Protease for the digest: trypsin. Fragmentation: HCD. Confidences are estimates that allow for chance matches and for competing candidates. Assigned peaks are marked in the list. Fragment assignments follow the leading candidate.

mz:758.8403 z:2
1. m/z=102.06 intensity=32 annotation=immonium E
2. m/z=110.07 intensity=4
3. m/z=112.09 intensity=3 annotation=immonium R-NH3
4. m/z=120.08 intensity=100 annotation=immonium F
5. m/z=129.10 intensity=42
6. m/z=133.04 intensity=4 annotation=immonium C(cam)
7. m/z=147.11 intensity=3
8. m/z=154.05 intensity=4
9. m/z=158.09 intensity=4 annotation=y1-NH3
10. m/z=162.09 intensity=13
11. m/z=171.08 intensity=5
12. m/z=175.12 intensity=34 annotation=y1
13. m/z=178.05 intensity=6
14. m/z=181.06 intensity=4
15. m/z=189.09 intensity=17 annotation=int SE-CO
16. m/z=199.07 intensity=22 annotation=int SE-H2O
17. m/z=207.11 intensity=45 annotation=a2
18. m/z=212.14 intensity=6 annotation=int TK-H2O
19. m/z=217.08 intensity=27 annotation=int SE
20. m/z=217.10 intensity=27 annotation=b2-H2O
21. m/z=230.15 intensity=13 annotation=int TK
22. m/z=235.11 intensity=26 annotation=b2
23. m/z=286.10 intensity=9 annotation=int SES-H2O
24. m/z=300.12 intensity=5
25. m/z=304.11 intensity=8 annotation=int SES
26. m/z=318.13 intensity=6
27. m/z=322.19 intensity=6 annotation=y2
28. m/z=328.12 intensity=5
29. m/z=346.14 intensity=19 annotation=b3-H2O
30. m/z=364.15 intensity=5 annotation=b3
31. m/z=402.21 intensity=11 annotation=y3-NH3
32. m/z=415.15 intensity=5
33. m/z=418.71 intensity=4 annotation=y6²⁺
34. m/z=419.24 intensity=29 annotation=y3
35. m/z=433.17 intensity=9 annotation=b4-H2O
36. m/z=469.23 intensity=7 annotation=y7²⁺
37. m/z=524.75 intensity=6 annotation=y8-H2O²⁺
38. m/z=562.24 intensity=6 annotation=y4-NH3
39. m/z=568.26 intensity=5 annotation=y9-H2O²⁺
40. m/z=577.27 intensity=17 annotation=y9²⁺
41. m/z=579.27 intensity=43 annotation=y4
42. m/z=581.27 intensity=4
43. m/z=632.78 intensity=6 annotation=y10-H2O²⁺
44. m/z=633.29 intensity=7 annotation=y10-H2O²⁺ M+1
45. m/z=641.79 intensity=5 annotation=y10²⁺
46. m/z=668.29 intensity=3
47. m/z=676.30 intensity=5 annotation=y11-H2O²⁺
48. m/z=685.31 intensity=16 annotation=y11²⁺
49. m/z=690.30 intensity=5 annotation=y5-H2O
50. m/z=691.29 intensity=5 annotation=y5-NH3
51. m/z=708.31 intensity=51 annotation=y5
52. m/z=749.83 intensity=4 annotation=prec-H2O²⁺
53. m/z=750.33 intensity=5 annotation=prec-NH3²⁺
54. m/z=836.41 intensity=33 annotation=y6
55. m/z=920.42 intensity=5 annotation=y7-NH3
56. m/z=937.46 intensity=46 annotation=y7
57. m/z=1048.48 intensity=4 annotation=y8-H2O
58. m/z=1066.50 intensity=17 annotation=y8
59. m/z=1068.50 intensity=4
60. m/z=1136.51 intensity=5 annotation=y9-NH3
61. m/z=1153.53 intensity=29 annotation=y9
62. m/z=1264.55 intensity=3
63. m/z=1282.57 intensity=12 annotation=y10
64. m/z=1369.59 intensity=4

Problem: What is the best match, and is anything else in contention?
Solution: {"FSESETKEC(+57.02)PFR": "99%"}

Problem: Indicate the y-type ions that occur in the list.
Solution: y1, y2, y3, y4, y5, y6, y7, y8, y9, y10 and y11.

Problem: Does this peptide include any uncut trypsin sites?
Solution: 1, after K7.

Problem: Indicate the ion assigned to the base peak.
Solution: At m/z 120.08 the ion is immonium F, which denotes the immonium ion of phenylalanine.